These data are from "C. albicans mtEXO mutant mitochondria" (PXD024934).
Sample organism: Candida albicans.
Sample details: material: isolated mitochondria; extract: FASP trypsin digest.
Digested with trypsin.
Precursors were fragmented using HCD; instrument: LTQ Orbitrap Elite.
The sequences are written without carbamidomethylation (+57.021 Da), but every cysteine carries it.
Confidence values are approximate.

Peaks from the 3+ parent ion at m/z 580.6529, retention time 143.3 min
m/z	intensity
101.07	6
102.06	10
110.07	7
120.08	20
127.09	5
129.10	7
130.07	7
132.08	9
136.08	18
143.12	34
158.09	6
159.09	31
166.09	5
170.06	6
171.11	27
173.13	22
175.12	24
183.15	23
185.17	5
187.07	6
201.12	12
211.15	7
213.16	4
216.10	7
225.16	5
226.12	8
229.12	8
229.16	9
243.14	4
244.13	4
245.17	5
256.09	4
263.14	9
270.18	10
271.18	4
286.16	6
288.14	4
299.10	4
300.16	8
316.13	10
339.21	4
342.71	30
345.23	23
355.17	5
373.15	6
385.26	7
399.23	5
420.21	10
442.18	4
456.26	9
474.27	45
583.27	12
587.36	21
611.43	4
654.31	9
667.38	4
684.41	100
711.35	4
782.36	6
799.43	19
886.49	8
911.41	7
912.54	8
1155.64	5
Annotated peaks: 175.12 (y1 +R) | 345.23 (y3 +GI) | 474.27 (y4 +E) | 587.36 (y5 +I) | 684.41 (y6 +P) | 342.71 (y6²⁺) | 799.43 (y7 +D) | 1155.64 (y11) | 171.11 (b2 +GL) | 270.18 (b3 +V) | 456.26 (b4 +W) | 158.09 (y1-NH3) | 271.18 (y2-NH3) | 667.38 (y6-NH3) | 711.35 (b7-H2O) | 143.12 (a2) | 183.15 (internal-PI-CO) | 185.17 (internal-LV-CO) | 187.07 (internal-EG) | 201.12 (internal-LD-CO) | 211.15 (internal-PI) | 213.16 (internal-LV) | 226.12 (internal-GSV-H2O) | 229.12 (internal-LD) | 243.14 (internal-IE) | 244.13 (internal-GSV) | 286.16 (internal-VW) | 288.14 (internal-WE-CO) | 300.16 (internal-IEG) | 316.13 (internal-WE) | 373.15 (internal-WEG) | 102.06 (immonium E) | 159.09 (immonium W)
Proposed peptide: GLVWEGSVLDPIEGIR (99%)
Mods: none
Precursor error: +6.6 ppm
Share of listed intensity explained: 68%
Bond coverage: 10 of 15
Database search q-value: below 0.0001
Species: Candida albicans
Observed mass: 1738.937 Da